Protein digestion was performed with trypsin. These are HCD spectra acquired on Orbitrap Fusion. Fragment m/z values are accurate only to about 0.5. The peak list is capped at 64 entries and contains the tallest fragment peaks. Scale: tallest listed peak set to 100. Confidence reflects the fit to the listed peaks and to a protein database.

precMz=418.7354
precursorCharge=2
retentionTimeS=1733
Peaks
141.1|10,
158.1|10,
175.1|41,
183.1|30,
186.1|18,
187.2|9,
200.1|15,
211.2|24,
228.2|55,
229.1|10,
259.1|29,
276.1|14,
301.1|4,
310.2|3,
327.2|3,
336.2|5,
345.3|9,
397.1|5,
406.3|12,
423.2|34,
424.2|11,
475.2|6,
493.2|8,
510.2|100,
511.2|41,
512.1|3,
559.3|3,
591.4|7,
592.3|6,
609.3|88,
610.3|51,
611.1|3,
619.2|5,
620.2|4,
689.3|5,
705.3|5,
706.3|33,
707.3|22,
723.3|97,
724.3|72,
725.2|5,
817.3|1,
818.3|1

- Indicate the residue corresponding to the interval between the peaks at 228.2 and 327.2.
  The separation is 99.0, consistent with valine (V) at residue mass 99.1.

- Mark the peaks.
  - 175.1: y1+ +R
- 276.1: y2+ +T
- 423.2: y3+ +F
- 510.2: y4+ +S
- 609.3: y5+ +V
- 723.3: y6+ +N
- 228.2: b2+ +IN
- 327.2: b3+ +V
- 158.1: y1-NH3+
- 259.1: y2-NH3+
- 406.3: y3-NH3+
- 493.2: y4-NH3+
- 591.4: y5-H2O+
- 705.3: y6-H2O+
- 706.3: y6-NH3+
- 211.2: b2-NH3+
- 310.2: b3-NH3+
- 397.1: b4-NH3+
- 200.1: a2+
- 424.2: y3+ 13C
- 511.2: y4+ 13C

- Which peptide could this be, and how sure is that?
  {"INVSFTR": "secure"}

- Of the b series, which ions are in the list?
  b2 and b3.

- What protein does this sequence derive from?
  Methylcrotonoyl-CoA carboxylase subunit alpha, mitochondrial (mccc1.S, Q6GMB7), residues 539 to 545; the same sequence is also encoded elsewhere (other genes: 1).

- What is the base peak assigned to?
  m/z 510.2 is due to y4+, that is, the last 4 residues (SFTR), charge 1+.

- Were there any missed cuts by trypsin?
  There are none.